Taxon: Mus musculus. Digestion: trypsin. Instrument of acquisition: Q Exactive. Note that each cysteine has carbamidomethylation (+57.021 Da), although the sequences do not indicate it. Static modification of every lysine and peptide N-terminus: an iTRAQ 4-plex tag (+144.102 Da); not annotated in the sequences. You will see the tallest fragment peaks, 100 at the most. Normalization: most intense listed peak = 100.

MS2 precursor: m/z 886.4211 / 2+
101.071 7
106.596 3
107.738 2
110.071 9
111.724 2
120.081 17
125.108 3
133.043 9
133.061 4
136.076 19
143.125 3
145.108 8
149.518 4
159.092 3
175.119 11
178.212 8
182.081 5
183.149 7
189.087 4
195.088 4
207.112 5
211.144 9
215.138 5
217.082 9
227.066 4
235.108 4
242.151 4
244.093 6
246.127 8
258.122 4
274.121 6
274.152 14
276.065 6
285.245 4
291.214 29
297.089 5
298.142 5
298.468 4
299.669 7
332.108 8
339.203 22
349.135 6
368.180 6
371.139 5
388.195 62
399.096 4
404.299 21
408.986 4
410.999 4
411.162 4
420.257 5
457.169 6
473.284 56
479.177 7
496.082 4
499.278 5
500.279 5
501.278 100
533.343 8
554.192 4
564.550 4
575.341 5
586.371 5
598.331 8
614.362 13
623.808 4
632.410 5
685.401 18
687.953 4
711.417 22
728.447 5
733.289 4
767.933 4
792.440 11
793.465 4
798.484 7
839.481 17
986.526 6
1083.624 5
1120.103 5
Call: ENIPLQFSEDCLY [0.99]
Matched intensity: 57%
Cleavages seen: 7 of 12
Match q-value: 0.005
From protein: Carboxylesterase 1D (Ces1d, Q8VCT4)
Precursor neutral mass: 1770.828 Da
Cleavage: one end was not made by the enzyme
Stretches of unproven order: F7-L12
Matched peaks: Q immonium 101.071 | F immonium 120.081 | C(cam) immonium 133.043 | Y immonium 136.076 | intact tag 145.108 | y1 182.081 | IP-CO internal 183.149 | SE-CO internal 189.087 | FS-CO internal 207.112 | IP internal 211.144 | SE internal 217.082 | FS internal 235.108 | LQ internal 242.151 | CL-CO internal 246.127 | CL internal 274.121 | b1 274.152 | DC internal 276.065 | SED internal 332.108 | PLQ internal 339.203 | b2 388.195 | a3 473.284 | FSED internal 479.177 | b3 501.278 | b4 598.331 | b5 711.417 | b6 839.481